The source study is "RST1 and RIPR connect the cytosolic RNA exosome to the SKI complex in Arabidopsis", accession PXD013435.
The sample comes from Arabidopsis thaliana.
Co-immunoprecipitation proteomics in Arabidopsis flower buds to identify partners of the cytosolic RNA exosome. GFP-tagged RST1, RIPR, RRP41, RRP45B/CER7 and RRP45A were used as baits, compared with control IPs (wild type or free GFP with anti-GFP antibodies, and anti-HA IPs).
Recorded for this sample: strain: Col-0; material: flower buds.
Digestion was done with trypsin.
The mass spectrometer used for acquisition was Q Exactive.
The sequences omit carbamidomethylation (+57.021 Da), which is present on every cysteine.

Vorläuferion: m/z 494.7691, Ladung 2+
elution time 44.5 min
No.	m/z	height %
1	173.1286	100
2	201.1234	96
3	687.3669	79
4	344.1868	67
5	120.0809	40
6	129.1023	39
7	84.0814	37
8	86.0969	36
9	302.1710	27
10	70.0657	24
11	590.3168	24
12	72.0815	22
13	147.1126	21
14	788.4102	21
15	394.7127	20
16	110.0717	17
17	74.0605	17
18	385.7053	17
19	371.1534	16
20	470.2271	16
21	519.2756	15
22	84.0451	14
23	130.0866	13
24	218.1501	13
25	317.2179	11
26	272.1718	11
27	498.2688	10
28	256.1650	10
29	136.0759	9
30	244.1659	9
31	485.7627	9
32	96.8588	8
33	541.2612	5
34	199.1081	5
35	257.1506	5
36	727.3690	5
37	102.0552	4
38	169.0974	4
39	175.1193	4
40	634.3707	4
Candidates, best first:
1. SLTPASDVAK, firm
Modified residues: none
Monoisotopic mass: 987.5237 Da
Error: -0.0 ppm
Intensity explained: 83%
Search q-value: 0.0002
Observed mass: 987.524 Da
Stretches of unproven order: S1-L2, S6-D7
Labelled peaks: 70.0657 [imm(P)], 72.0815 [imm(V)], 74.0605 [imm(T)], 84.0814 [imm(K-NH3)], 86.0969 [imm(L/I)], 129.1023 [y1-H2O], 130.0866 [y1-NH3], 147.1126 [y1], 169.0974 [int PA], 173.1286 [a2], 199.1081 [int TP], 201.1234 [b2], 218.1501 [y2], 302.1710 [b3], 317.2179 [y3], 344.1868 [y7^2+], 371.1534 [int PASD], 385.7053 [y8-H2O^2+], 394.7127 [y8^2+], 470.2271 [int PASDV], 485.7627 [precursor-H2O^2+], 519.2756 [y5], 541.2612 [int PASDVA], 590.3168 [y6], 687.3669 [y7], 788.4102 [y8]